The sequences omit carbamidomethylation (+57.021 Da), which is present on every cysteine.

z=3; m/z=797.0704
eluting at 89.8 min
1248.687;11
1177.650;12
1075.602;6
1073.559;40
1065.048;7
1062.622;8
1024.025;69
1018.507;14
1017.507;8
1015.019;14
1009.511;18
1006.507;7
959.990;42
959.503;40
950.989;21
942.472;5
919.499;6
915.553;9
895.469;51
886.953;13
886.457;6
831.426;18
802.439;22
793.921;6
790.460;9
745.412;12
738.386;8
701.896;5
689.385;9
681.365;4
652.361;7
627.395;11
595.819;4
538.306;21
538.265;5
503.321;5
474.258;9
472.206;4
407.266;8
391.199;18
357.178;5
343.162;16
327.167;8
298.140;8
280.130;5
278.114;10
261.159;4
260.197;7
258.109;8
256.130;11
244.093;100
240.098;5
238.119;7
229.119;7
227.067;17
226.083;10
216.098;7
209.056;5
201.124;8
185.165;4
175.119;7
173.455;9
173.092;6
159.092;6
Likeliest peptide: DQVEQWNSVLDREYPNLRK, probability 0.99
Precursor mass error: +3.0 ppm | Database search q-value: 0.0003 | Protein: Peptidyl-prolyl cis-trans isomerase (HMPREF0397_1674, D5REN9) | Residues: 197-215 | Measured neutral mass: 2388.189 Da
Matched peaks: 159.092: imm(W); 201.124: internal VE-CO; 216.098: a2; 226.083: b2-H2O; 227.067: b2-NH3; 229.119: internal VE; 240.098: internal EQ-H2O; 244.093: b2; 258.109: internal EQ; 343.162: b3; 357.178: internal QVE; 472.206: b4; 538.306: y8 2+; 595.819: y9 2+; 627.395: y5; 652.361: y10 2+; 701.896: y11 2+; 745.412: y12 2+; 790.460: y6; 793.921: y13-NH3 2+; 802.439: y13 2+; 886.953: y14-NH3 2+; 895.469: y14 2+; 919.499: y7; 950.989: y15-NH3 2+; 959.503: y15 2+; 1015.019: y16-H2O 2+; 1024.025: y16 2+; 1065.048: y17-NH3 2+; 1073.559: y17 2+; 1075.602: y8

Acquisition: Organism(s): Fusobacterium nucleatum subsp. nucleatum ATCC 23726. Sample conditions: strain: ATCC 23726; material: cells; genome: NZ_CP028109.1. The enzyme used for digestion was trypsin. Instrument = Orbitrap Fusion; fragmentation = HCD.